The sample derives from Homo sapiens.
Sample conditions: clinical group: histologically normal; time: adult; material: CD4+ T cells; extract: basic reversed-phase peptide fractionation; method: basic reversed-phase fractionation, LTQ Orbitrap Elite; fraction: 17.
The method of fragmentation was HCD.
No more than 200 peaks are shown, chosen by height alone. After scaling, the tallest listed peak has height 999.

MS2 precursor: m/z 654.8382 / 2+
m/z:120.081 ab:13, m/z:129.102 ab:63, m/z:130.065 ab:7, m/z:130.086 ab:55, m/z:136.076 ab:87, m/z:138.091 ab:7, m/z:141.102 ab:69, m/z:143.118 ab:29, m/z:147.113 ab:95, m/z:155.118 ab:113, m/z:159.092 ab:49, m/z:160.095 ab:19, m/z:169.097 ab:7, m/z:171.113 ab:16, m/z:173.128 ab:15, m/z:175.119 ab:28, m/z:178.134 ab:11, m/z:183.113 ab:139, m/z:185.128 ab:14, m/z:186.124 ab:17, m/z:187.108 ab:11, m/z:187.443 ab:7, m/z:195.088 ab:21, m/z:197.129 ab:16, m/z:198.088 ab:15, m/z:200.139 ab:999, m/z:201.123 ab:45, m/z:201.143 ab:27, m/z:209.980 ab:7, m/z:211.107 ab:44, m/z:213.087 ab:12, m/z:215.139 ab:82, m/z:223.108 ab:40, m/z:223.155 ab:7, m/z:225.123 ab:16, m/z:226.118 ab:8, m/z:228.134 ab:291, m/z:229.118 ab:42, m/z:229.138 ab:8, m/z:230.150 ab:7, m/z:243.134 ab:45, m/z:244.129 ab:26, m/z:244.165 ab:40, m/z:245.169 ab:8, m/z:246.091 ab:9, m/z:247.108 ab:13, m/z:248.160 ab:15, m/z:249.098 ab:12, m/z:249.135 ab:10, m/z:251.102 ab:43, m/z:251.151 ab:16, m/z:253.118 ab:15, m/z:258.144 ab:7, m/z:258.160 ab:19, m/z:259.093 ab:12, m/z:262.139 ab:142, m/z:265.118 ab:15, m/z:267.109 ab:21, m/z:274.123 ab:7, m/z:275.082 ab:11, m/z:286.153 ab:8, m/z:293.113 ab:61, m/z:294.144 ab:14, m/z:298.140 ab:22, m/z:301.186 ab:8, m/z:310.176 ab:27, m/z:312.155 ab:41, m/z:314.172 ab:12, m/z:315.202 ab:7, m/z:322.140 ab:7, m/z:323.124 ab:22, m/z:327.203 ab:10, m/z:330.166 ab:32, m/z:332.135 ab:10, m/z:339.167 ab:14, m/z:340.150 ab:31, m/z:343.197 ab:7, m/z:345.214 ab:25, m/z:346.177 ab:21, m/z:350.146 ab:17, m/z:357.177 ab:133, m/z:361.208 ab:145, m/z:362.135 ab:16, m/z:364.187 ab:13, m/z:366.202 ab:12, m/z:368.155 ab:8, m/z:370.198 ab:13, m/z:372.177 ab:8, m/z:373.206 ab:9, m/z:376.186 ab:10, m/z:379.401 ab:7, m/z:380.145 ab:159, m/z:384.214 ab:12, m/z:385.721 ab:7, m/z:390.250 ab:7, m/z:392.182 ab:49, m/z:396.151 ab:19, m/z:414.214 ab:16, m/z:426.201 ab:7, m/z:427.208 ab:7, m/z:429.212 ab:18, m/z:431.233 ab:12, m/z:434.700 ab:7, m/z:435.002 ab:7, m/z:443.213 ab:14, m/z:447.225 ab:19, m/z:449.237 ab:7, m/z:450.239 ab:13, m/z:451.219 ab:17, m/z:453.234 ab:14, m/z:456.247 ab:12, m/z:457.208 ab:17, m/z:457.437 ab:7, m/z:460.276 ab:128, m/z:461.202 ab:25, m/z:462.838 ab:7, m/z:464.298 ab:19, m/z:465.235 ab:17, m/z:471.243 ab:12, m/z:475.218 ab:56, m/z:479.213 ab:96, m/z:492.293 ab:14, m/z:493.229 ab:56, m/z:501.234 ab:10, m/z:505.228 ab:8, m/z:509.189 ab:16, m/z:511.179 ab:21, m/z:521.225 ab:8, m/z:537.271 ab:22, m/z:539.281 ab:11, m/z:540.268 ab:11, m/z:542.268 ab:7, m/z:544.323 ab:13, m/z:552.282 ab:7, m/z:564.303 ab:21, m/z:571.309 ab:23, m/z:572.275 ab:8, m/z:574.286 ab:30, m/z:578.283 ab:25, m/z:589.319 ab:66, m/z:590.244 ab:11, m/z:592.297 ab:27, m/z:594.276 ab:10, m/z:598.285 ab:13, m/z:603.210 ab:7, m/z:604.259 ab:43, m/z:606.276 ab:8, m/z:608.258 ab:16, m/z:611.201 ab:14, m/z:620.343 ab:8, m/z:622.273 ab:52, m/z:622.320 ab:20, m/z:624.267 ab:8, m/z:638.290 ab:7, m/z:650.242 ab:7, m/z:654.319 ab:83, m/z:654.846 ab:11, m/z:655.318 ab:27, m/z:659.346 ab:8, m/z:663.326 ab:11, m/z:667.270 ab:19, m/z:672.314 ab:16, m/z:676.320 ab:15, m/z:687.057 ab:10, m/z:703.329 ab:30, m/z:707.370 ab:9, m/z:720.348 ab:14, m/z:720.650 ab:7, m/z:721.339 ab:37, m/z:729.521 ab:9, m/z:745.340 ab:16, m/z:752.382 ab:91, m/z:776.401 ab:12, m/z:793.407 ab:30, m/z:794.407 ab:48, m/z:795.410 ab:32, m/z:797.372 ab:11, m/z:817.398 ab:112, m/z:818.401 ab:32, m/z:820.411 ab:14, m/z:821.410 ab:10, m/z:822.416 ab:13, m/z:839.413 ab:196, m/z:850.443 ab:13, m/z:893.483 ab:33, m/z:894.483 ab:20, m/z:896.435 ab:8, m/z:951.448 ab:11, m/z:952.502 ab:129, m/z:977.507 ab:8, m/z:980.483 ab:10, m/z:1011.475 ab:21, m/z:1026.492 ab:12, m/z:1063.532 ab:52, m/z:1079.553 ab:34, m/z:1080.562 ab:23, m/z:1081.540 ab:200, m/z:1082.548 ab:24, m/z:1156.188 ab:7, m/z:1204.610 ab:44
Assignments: y1+ at 147.11, y2+ at 262.14, y3+ at 361.21, y4+ at 460.28, y5+ at 589.32, y6+ at 752.38, y7+ at 839.41, y8+ at 952.50, y9+ at 1081.54, b2+ at 228.13, b3+ at 357.18, y1-H2O+ at 129.10, y1-NH3+ at 130.09, y2-H2O+ at 244.13, y3-H2O+ at 343.20, y5-H2O+ at 571.31, y9-H2O+ at 1063.53, b2-NH3+ at 211.11, b3-H2O+ at 339.17, b3-NH3+ at 340.15, b4-NH3+ at 453.23, b5-H2O+ at 539.28, b5-NH3+ at 540.27, b6-NH3+ at 703.33, a2+ at 200.14, internal LS-CO at 173.13, internal LS-H2O at 183.11, internal LS at 201.12, internal IE-CO at 215.14, internal SY-CO at 223.11, internal IE-H2O at 225.12, internal EV at 229.12, internal IE at 243.13, internal SY at 251.10, internal YE-CO at 265.12, internal YE at 293.11, internal ELS-H2O at 312.16, internal VVD at 314.17, internal ELS at 330.17, internal LSY-H2O at 346.18, internal SYE-H2O at 362.14, internal LSY at 364.19, internal SYE at 380.15, internal YEV at 392.18, internal EVVD at 443.21, internal SYEV at 479.21, internal ELSY at 493.23, immonium Y at 136.08, a2+ iso1 at 201.14, b2+ iso1 at 229.14, y9+ iso1 at 1082.55
Putative IDs:
- NIELSYEVVDK, almost certain, 99%
Modified residues: none
Mass error: +0.7 ppm
Backbone bonds with an ion: 9 of 10
Source protein: U5 small nuclear ribonucleoprotein 200 kDa helicase (SNRNP200, O75643)
Location: 2016-2026